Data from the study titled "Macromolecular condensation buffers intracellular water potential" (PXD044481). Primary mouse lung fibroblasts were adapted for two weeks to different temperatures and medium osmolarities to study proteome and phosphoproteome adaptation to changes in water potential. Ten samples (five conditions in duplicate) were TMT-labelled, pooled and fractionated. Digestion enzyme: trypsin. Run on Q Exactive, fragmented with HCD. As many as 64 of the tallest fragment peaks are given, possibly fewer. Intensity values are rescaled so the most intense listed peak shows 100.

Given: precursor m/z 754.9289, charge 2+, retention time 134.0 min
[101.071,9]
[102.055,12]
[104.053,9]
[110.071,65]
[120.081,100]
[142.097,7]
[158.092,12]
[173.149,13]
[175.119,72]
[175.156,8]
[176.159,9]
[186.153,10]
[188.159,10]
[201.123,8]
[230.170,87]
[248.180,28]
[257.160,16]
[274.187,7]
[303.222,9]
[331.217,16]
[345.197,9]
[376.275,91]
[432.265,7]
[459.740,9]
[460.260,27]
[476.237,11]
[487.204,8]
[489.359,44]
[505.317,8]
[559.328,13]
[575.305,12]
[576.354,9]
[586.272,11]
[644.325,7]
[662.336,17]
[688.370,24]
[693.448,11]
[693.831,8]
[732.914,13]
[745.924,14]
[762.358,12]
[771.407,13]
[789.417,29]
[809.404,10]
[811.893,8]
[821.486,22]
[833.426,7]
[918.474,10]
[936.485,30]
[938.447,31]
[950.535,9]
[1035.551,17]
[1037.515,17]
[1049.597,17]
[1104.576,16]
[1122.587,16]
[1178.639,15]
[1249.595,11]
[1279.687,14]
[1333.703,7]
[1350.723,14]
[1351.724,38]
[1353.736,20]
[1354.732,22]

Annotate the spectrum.
102.06 is immonium E, 120.08 is immonium F, 158.09 is y1-NH3, 175.12 is y1, 201.12 is internal-SL, 230.17 is whole tag, 257.16 is y2-NH3, 274.19 is y2, 303.22 is a1, 331.22 is b1, 432.27 is a2, 460.26 is b2, 559.33 is b3, 688.37 is b4, 745.92 is parent-H2O^2, 771.41 is b5-H2O, 789.42 is b5, 821.49 is y7, 918.47 is b6-H2O, 936.49 is b6, 950.54 is y8, 1035.55 is b7, 1049.60 is y9, 1104.58 is b8-H2O, 1122.59 is b8, 1178.64 is y10

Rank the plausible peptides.
(tmt)-TEVETFVSLVR
ID confidence: 99%
Likely also present: (tmt)-DMVSFEVPDHHVLVTASNDGFIK(tmt) (4+, m/z 754.65): 376.28 is y1, 476.24 is b2, 489.36 is y2, 575.31 is b3, 662.34 is b4, 693.45 is y4, 809.40 is b5, 938.45 is b6, 1037.52 is b7, 1249.60 is b9